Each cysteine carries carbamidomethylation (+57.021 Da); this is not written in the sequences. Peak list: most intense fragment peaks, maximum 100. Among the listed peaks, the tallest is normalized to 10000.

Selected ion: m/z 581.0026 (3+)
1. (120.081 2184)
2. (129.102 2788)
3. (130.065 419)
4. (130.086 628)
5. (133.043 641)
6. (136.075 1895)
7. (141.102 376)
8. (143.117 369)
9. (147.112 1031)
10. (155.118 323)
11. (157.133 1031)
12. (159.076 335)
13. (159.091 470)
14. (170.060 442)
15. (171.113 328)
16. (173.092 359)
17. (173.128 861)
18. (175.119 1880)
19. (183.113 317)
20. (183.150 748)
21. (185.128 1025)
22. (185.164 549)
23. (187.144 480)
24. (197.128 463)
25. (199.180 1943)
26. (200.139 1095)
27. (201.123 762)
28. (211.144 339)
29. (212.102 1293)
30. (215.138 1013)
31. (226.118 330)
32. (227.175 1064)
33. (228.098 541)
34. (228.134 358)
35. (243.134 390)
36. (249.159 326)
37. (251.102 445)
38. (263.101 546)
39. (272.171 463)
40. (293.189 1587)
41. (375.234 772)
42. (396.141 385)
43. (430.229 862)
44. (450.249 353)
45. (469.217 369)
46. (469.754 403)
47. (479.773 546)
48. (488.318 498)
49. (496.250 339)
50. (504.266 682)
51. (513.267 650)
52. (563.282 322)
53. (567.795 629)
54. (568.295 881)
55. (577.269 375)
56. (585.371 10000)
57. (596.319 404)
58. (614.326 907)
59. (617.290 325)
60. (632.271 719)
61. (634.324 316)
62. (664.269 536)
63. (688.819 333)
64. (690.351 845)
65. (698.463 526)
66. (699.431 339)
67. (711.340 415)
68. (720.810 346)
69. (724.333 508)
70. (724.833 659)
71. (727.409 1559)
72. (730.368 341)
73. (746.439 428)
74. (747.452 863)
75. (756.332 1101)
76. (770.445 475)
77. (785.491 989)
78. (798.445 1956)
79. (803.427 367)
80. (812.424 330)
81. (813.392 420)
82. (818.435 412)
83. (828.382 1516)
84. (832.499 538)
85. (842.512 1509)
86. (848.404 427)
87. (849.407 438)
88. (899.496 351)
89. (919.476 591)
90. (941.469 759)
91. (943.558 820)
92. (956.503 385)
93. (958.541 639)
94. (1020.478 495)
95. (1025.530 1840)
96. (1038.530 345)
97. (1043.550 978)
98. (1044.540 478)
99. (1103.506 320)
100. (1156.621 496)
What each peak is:
y1+ +R	175.119
y3+ +TV	375.234
y4+ +I	488.318
y5+ +P	585.371
y5++	293.189
y6+ +L	698.463
y7+ +S	785.491
y8+ +G	842.512
y9+ +T	943.558
b5+	614.326
b6+ +L	727.409
b7+ +A	798.445
b8+ +T	899.496
b8++	450.249
b9+ +G	956.503
b10+ +S	1043.550
b11+ +L	1156.621
b5-H2O+	596.319
b9-H2O++	469.754
b10-H2O+	1025.530
b10-H2O++	513.267
Candidate: LRQESLATGSLPITVR (confidence 0.99)
Modifications: none
Formula: C75H133N23O24
Calculated mass: 1739.9894 Da
Cleavages seen: 10 of 15
Organism: Nasonia vitripennis
Precursor neutral mass: 1739.986 Da

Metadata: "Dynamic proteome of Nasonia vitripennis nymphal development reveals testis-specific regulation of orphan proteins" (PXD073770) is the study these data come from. Sample species: Nasonia vitripennis. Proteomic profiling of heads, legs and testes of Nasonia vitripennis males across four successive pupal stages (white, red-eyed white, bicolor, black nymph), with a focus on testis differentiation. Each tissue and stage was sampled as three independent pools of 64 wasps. The protease used was trypsin. Spectrometer: Q Exactive HF.